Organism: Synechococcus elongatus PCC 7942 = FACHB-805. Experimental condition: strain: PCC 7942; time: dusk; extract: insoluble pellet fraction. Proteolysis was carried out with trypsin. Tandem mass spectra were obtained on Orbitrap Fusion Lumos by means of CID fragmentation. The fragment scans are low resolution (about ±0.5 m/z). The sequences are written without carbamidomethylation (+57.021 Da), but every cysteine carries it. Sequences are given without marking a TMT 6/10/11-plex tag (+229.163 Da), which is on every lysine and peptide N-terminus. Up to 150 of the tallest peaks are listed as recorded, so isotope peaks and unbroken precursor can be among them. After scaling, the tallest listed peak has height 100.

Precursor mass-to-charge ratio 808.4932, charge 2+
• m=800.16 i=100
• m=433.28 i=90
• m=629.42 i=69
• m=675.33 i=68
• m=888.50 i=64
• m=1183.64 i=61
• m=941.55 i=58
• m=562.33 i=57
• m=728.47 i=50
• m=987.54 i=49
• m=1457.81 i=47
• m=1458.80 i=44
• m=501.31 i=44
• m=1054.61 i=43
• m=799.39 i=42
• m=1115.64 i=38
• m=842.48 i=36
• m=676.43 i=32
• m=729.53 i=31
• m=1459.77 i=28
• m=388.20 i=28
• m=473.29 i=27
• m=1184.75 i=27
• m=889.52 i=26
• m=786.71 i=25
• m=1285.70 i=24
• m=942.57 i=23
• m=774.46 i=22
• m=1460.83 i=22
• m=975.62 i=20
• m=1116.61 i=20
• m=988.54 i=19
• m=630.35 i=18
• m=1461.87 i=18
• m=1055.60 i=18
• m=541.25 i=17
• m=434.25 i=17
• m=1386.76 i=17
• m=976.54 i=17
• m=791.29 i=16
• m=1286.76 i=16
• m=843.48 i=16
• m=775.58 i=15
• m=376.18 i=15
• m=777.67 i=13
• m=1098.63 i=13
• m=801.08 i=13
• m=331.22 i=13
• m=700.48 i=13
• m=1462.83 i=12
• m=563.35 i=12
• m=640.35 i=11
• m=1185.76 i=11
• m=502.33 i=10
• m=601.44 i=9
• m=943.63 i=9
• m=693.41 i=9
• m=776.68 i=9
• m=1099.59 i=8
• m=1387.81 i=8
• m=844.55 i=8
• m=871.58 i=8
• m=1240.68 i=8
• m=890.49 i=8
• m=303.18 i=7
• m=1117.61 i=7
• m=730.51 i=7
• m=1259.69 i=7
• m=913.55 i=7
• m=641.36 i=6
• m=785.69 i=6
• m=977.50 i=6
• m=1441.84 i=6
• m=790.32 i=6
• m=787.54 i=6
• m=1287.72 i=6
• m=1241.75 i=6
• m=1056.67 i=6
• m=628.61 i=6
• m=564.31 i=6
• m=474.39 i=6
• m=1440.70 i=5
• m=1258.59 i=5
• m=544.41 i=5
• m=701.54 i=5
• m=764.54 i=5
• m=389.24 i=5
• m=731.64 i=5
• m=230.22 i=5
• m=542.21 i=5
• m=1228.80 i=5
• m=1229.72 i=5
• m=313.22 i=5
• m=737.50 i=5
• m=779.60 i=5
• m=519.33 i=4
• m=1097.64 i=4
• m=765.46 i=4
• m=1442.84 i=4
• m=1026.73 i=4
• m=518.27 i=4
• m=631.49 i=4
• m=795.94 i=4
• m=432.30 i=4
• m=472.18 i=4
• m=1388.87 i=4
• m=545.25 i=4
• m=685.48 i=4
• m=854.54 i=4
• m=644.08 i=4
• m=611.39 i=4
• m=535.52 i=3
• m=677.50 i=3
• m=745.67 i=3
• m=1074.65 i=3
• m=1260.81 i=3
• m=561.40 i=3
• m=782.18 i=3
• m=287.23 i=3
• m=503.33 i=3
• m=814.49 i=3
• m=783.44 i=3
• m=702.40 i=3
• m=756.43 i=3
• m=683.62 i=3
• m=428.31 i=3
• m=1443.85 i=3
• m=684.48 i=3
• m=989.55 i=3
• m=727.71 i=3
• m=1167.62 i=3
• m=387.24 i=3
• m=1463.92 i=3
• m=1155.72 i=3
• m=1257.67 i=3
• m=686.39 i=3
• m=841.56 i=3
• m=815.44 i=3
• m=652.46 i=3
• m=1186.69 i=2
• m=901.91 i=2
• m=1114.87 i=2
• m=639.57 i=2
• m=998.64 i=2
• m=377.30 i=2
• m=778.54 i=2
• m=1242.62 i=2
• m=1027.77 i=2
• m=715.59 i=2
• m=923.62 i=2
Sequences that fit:
#1 TGIQVNVIEGK (near certain)
PTMs: only the fixed ones | Formula: C66[13C]8H128N16[15N]2O21 | Explained intensity: 62% | From protein: Iron transport system substrate-binding protein (Synpcc7942_1409, Q31ND0) | Location: 53-63 | Protein's organism: Synechococcus elongatus | Observed mass: 1614.972 Da
Peak labels: 376.18: y1 | 433.28: y2 | 562.33: y3 | 675.33: y4 | 774.46: y5 | 888.50: y6 | 987.54: y7 | 1115.64: y8 | 1228.80: y9 | 1285.70: y10 | 331.22: b1 | 388.20: b2 | 501.31: b3 | 629.42: b4 | 728.47: b5 | 842.48: b6 | 941.55: b7 | 1054.61: b8 | 1183.64: b9 | 1240.68: b10 | 756.43: y5-H2O | 871.58: y6-NH3 | 1097.64: y8-H2O | 1098.63: y8-NH3 | 611.39: b4-H2O | 923.62: b7-H2O | 303.18: a1 | 473.29: a3 | 601.44: a4 | 700.48: a5 | 814.49: a6 | 913.55: a7 | 799.39: precursor-H2O^2 | 377.30: y1 13C | 389.24: b2 13C | 434.25: y2 13C | 502.33: b3 13C | 563.35: y3 13C | 630.35: b4 13C | 676.43: y4 13C | 729.53: b5 13C | 843.48: b6 13C | 889.52: y6 13C | 942.57: b7 13C | 988.54: y7 13C | 1055.60: b8 13C | 1099.59: y8-NH3 13C | 1116.61: y8 13C | 1184.75: b9 13C | 1241.75: b10 13C | 1286.76: y10 13C